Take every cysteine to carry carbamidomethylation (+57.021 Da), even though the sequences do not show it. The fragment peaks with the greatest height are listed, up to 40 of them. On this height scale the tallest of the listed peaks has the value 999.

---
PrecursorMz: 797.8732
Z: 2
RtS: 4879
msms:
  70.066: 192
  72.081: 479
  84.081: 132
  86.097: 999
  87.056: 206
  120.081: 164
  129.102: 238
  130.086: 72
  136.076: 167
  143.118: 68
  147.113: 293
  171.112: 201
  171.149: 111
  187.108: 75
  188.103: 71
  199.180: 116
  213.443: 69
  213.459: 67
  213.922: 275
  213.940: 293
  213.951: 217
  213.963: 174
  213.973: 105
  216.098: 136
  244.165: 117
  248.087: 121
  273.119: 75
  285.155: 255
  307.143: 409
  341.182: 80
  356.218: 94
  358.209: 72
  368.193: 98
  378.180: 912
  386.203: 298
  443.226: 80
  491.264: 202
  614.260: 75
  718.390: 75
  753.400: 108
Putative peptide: IGNTGGMMDNLIACK (near certain, 99%)
PTMs: only the fixed ones
Elemental formula: C64H111N19O22S3
Mass error: +0.3 ppm
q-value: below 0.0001
Species: Cryptococcus neoformans
Residues the ladder does not order: I1-G2, G6-D9, N10-L11
Assignments: 84.081 (Imm-K-17), 86.097 (Imm-L/I), 87.056 (Imm-N), 129.102 (y1-18), 130.086 (y1-17), 143.118 (a2), 147.113 (y1), 171.112 (b2), 188.103 (int(NT-28)), 216.098 (int(NT)), 273.119 (int(GNT)), 285.155 (b3), 307.143 (y2), 358.209 (a4), 368.193 (b4-18), 378.180 (y3), 386.203 (b4), 443.226 (b5), 491.264 (y4), 614.260 (b7-17), 718.390 (y6)

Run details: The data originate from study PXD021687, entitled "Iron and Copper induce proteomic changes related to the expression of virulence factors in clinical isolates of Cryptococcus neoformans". Sample source (organism): Cryptococcus neoformans VNI. Cells were broken by bead beating in lysis buffer and the cytoplasmic extract was cleaned on a concentrator gel. Proteins were reduced, alkylated and digested in-gel with trypsin. Label-free nanoLC-MS/MS was run on an EASY-nLC1000 with a Q Exactive HF. Sample conditions: strain: clinical isolate 2807 (VNI); material: cytoplasmic protein extract of yeast cells; medium: minimal medium. Peptides were generated by digestion with trypsin. MS instrument: Q Exactive HF.